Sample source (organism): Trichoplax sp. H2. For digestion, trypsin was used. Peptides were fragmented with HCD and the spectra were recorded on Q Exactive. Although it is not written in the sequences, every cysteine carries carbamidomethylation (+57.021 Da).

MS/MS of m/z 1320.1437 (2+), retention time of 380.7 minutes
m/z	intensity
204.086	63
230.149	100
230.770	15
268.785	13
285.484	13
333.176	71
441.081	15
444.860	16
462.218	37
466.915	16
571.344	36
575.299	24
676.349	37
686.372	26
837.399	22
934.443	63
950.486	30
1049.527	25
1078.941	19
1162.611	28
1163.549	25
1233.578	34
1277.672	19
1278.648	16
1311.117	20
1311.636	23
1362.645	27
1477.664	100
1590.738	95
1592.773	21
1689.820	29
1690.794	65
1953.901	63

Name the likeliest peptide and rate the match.
VLTKEDTYVIDEAIDEETLEGEK
How sure: 99%

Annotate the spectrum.
230.15 → int. TK
333.18 → y3
462.22 → y4
571.34 → b5
575.30 → y5
676.35 → y6
686.37 → b6
934.44 → y8
950.49 → b8
1163.55 → y20^2
1233.58 → y11
1277.67 → b11
1311.12 → precursor-H2O^2
1311.64 → precursor-NH3^2
1362.65 → y12
1477.66 → y13
1590.74 → y14
1689.82 → y15
1953.90 → y17

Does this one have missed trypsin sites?
Yes, 1: after K4.

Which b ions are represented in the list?
b5, b6, b8 and b11.

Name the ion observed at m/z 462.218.
m/z: 462.218 | Ion: y4 | Description: the last 4 residues (EGEK), charge 1+

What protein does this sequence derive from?
Cytosolic fatty-acid binding proteins domain-containing protein (TRIADDRAFT_64165, B3S4H2, Trichoplax adhaerens), residues 65 to 87.